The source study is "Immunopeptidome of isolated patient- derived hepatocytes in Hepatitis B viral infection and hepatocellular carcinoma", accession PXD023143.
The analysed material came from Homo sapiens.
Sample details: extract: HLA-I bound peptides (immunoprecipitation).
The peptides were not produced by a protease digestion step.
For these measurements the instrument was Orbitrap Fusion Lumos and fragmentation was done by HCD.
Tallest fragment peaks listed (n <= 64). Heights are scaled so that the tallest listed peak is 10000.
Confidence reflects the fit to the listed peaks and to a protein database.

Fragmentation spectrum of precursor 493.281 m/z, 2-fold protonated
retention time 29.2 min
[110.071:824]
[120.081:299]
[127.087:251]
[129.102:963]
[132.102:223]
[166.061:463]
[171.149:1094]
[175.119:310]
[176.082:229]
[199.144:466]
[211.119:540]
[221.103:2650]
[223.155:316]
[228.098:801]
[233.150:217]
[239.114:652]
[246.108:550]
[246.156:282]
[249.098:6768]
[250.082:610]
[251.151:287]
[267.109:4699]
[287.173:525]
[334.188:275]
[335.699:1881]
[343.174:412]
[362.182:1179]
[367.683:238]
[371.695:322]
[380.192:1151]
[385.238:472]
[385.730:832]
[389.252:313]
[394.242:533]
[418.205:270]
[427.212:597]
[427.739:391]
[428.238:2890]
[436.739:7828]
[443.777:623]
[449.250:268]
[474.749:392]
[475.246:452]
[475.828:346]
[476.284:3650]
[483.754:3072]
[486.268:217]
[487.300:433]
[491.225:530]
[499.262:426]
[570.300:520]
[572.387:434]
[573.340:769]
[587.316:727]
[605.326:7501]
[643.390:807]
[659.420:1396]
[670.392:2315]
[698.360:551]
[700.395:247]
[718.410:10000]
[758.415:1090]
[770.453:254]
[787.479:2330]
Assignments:
132.102 → y1
487.300 → y4
643.390 → y6
758.415 → y7
343.174 → b3
499.262 → b5
570.300 → b6
698.360 → b7
427.739 → b8^2+
449.250 → y8-17^2+
211.119 → b2-17
Putative peptide: ARDGVAQRL
Confidence: fairly confident, 90%
Mods: none; Elemental formula: C40H72N16O13; Monoisotopic mass: 984.5465 Da; Cleavages seen: 6 of 8; Measured neutral mass: 984.547 Da; Residues whose order the peaks leave open: A1-R2, G4-V5
Likely interfering peptide: EHIESRTL, charge 2, m/z 492.76; its peaks: y2 233.150, b2 267.109, b3 380.192, y3 389.252, y4 476.284, y5 605.326, y6 718.410